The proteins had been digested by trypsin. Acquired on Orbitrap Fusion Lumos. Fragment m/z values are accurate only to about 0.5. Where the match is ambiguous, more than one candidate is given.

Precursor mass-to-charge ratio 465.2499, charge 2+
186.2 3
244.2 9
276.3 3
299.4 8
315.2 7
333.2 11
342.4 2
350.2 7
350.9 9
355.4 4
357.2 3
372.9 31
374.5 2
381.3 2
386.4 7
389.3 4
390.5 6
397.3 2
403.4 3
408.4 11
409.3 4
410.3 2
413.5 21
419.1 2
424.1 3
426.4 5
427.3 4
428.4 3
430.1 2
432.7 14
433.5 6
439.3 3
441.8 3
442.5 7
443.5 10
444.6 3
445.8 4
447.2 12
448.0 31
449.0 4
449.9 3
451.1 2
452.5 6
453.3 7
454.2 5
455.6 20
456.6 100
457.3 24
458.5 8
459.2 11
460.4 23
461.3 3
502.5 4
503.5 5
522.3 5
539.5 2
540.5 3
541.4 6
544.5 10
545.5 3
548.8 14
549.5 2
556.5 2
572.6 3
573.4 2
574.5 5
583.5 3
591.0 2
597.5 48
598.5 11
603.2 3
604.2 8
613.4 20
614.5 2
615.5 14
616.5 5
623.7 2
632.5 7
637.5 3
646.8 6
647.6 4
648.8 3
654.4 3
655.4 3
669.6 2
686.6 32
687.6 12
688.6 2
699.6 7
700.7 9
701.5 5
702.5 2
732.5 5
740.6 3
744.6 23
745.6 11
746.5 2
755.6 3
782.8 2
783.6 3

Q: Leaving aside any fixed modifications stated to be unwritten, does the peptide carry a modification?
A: No, there is none to report.

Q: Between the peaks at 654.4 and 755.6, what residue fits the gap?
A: That is a gap of 101.2, so it matches threonine (T) (residue mass 101.0).

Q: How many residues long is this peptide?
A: 8 amino acid residues.

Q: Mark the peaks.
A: b2 = 186.2; y2 = 276.3; y5^2 = 299.4; b3-H2O = 315.2; b3 = 333.2; y6^2 = 372.9; y3 = 389.3; y7^2 = 408.4; y4-NH3 = 443.5; y4-NH3 13C = 444.6; b4-NH3 = 453.3; parent-H2O^2 = 456.6; y4 = 460.4; y4 13C = 461.3; b5 = 541.4; y5 = 597.5; y5 13C = 598.5; b6 = 654.4; y6 = 744.6; y6 13C = 745.6; b7 = 755.6

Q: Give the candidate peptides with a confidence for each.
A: {"NAFHALTR": "99%"}

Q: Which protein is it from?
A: Uncharacterized protein (SELMODRAFT_130994, D8T394), residues 149 to 156; number of other genes with the same peptide: 1.

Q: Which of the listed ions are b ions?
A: b2, b3, b5, b6 and b7.

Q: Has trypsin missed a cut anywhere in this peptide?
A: No missed cleavages.

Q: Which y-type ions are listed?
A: y2, y3, y4, y5, y6 and y7.